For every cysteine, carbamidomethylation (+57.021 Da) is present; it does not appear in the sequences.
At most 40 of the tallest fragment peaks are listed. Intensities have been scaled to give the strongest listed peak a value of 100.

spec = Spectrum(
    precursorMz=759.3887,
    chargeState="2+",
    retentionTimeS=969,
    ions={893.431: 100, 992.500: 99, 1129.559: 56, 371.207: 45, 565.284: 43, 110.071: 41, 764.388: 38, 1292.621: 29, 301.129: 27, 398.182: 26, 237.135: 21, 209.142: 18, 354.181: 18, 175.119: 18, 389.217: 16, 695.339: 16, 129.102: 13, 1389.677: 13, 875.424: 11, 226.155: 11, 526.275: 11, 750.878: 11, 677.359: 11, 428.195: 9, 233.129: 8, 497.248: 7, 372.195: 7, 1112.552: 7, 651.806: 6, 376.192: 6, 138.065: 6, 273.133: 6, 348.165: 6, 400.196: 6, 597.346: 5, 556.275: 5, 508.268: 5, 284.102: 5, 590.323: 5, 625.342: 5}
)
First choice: KPYHVESSTLSNR, high, 99%
Modified residues: none
Precursor mass error: -0.4 ppm
Share of listed intensity explained: 88%
Cleavages seen: 10 of 12
Fragment assignments: y8 = 893.431 | y9 = 992.500 | y10 = 1129.559 | b3-H2O = 371.207 | y10++ = 565.284 | imm(H) = 110.071 | y7 = 764.388 | y11 = 1292.621 | YH internal = 301.129 | PYH internal = 398.182 | HV internal = 237.135 | y1 = 175.119 | b3 = 389.217 | y12++ = 695.339 | y12 = 1389.677 | y8-H2O = 875.424 | b2 = 226.155 | b4 = 526.275 | precursor-NH3++ = 750.878 | y6 = 677.359 | PYHV internal = 497.248 | b3-NH3 = 372.195 | y3 = 376.192 | YH-CO internal = 273.133 | YHV internal = 400.196 | a5 = 597.346 | y10-H2O++ = 556.275 | b4-H2O = 508.268 | y5 = 590.323 | b5 = 625.342

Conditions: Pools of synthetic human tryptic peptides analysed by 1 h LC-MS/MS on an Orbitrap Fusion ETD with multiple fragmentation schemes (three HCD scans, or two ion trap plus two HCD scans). Sample conditions: run type: standard. Fragmentation by HCD. Sample: chemically synthesised peptides.